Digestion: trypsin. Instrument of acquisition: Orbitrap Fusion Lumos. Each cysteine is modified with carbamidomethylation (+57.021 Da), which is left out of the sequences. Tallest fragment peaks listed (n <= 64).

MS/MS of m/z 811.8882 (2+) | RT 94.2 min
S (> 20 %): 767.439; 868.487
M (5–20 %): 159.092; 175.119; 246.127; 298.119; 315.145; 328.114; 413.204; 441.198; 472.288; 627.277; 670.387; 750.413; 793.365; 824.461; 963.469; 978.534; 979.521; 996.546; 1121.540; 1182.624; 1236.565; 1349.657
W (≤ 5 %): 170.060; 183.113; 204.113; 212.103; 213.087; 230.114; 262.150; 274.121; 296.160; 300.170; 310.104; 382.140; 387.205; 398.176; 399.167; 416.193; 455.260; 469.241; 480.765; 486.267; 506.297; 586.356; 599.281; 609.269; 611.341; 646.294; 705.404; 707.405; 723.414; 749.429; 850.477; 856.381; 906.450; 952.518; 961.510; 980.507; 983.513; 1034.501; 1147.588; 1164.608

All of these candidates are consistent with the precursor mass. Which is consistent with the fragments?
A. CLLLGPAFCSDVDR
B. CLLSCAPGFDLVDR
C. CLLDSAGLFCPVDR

C
Matched b and y ion counts: 5 for A, 5 for B and 12 for C.

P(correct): 99%
Labelled peaks:
ion	m/z
a2	246.127
y11	1236.565
y8	963.469
y10	1121.540
y12	1349.657
y1	175.119
y6	793.365
y9	1034.501
b2	274.121
y4	486.267
y5	646.294
b3	387.205
y7	906.450
y4-NH3	469.241